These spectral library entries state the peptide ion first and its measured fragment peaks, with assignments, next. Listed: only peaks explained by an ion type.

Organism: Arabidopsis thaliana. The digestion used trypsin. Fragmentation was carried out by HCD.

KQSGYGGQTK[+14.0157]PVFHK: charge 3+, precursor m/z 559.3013
[110.072, 72](imm(H)) [120.081, 4](b2-H2O(2+)) [129.103, 100](y1-H2O) [130.087, 19](y1-NH3) [136.076, 47](imm(Y))
[147.113, 18](y1) [169.134, 9](int. PV-CO) [188.103, 2](int. QS-CO) [193.098, 8](int. GY-CO) [197.129, 8](int. PV)
[198.087, 2](int. QS-H2O) [216.098, 4](int. QS) [221.092, 2](int. GY) [239.151, 13](b2-H2O) [240.134, 12](b2-NH3)
[243.109, 2](int. GGQ) [244.165, 7](int. TK[+14.0157]) [255.109, 2](int. QSG-H2O) [257.138, 4](int. FH-CO) [257.162, 8](b2)
[266.161, 20](y2-H2O) [273.119, 2](int. QSG) [284.171, 13](y2) [285.135, 14](int. FH) [344.195, 2](b3)
[431.241, 8](y3) [481.255, 10](int. PVFH) [556.814, 7](y10(2+)) [623.334, 8](b12(2+)) [627.361, 17](y5)
[666.858, 4](y12(2+)) [701.363, 7](y13-H2O(2+)) [710.372, 10](y13(2+)) [756.891, 4](b14-NH3(2+)) [765.896, 3](y14-NH3(2+))
[769.470, 3](y6) [870.510, 3](y7) [1049.546, 4](b10) [1055.594, 2](y9)
How sure: strong

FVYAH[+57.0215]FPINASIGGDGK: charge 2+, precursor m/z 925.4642
[110.071, 10](imm(H)) [120.081, 64](imm(F)) [129.102, 72](y1-H2O) [130.086, 22](y1-NH3) [136.076, 60](imm(Y))
[147.112, 25](y1) [159.077, 4](int. AS) [173.128, 6](int. SI-CO) [186.088, 5](int. NA) [186.124, 22](y2-H2O)
[187.108, 9](y2-NH3) [201.123, 7](int. SI) [204.134, 99](y2) [219.149, 66](a2) [235.108, 4](int. YA)
[238.129, 11](int. AH[+57.0215]-CO) [247.144, 50](b2) [266.125, 28](int. AH[+57.0215]) [314.160, 28](int. H[+57.0215]F-CO) [319.163, 18](y3)
[325.187, 25](int. PIN) [342.156, 43](int. H[+57.0215]F) [358.171, 6](y4-H2O) [376.184, 21](y4) [410.209, 21](b3)
[413.195, 23](int. AH[+57.0215]F) [415.195, 9](y5-H2O) [429.187, 30](int. YAH[+57.0215]) [433.203, 100](y5) [546.285, 34](y6)
[576.255, 21](int. YAH[+57.0215]F) [615.306, 6](y7-H2O) [633.320, 29](y7) [647.329, 87](a5) [675.322, 79](b5)
[685.351, 7](y13(2+)) [794.400, 37](a6) [818.407, 15](y9) [822.392, 86](b6) [1010.519, 17](y11-H2O)
[1028.530, 92](y11) [1175.601, 37](y12) [1304.639, 7](b11)
How sure: strong

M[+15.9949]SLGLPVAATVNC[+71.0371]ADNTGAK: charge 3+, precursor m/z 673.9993
[115.087, 7](int. AA-CO) [129.102, 33](y1-H2O) [130.086, 12](y1-NH3) [143.082, 22](int. AA) [143.118, 7](int. LG-CO)
[147.113, 23](y1) [169.134, 74](int. PV-CO) [171.077, 22](b2-CH4SO) [171.113, 8](int. LG) [197.129, 42](int. PV)
[201.124, 13](y2-NH3) [207.080, 28](a2) [214.120, 5](int. VN) [217.065, 7](b2-H2O) [218.150, 9](y2)
[226.119, 80](int. AAT-H2O) [235.075, 73](b2) [244.128, 9](int. AAT) [261.101, 13](int. NC[+71.0371]-CO) [268.165, 58](int. GLP)
[275.171, 43](y3) [284.161, 20](b3-CH4SO) [289.096, 28](int. NC[+71.0371]) [315.168, 8](int. TVN) [320.162, 7](a3)
[330.148, 11](b3-H2O) [339.203, 24](int. PVAA) [341.180, 9](b4-CH4SO) [348.160, 44](b3) [361.115, 6](int. C[+71.0371]AD)
[367.236, 6](int. GLPV) [376.218, 51](y4) [386.204, 6](int. ATVN) [388.166, 7](int. VNC[+71.0371]) [405.181, 36](b4)
[425.689, 10](y8(2+)) [454.267, 13](b5-CH4SO) [472.256, 8](y5-H2O) [473.242, 13](y5-NH3) [490.265, 98](y5)
[500.258, 45](b5-H2O) [518.263, 60](b5) [597.308, 7](b6-H2O) [605.290, 65](y6) [615.320, 32](b6)
[650.390, 8](b7-CH4SO) [676.326, 100](y7) [696.372, 9](b7-H2O) [714.386, 56](b7) [785.425, 26](b8)
[850.370, 40](y8) [947.383, 10](y9-NH3) [964.414, 69](y9) [1063.490, 9](y10) [1288.604, 7](y13-H2O)
How sure: strong